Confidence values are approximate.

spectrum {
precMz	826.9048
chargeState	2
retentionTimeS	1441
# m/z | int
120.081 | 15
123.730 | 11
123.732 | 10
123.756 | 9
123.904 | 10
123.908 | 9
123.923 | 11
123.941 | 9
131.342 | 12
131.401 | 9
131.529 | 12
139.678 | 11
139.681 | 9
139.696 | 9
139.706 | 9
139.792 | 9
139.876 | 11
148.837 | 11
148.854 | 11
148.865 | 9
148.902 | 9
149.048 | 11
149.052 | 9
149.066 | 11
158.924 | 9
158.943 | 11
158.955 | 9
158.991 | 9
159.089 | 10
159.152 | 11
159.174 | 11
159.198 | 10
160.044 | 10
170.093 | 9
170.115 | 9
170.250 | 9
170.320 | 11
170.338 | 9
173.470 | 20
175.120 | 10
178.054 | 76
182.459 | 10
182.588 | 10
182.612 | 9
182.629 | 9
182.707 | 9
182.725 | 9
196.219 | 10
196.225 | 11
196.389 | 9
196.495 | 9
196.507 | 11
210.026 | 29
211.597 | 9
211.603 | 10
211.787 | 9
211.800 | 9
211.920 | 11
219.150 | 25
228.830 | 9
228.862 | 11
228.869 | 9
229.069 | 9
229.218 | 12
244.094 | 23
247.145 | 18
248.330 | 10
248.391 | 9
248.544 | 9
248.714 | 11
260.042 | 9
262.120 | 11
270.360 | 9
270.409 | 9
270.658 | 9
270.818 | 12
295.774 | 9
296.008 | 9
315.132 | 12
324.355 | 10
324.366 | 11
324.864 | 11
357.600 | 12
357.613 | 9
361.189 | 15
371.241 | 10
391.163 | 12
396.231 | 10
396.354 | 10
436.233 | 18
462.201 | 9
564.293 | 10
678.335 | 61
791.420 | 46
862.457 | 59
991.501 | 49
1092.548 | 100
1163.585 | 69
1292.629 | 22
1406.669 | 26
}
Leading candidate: VFNEATEAINQGGFR
ID confidence: confident, 99%
Modified residues: none; Calculated monoisotopic mass: 1651.7954 Da; Precursor mass error: -0.2 ppm; Precursor neutral mass: 1651.795 Da; Order not shown by the fragments: V1-F2, G12-F14
Fragment assignments: 175.120 y1+ +R, 436.233 y4+ +GGF, 564.293 y5+ +Q, 678.335 y6+ +N, 791.420 y7+ +I, 862.457 y8+ +A, 991.501 y9+ +E, 1092.548 y10+ +T, 1163.585 y11+ +A, 1292.629 y12+ +E, 1406.669 y13+ +N, 247.145 b2+ +VF, 361.189 b3+ +N, 219.150 a2+, 262.120 GGF internal, 315.132 NEA internal, 391.163 FNE internal, 462.201 FNEA internal, 120.081 immonium F

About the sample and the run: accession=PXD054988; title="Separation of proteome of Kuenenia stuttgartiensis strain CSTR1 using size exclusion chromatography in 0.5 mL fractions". Organism: Candidatus Kuenenia stuttgartensis. Conditions of this sample: run type: fraction series; strain: CSTR1; material: cell extract; extract: size exclusion fraction F18 (0.5 mL); fraction: F18. Digested with trypsin. Instrument and fragmentation method: Orbitrap Fusion, HCD.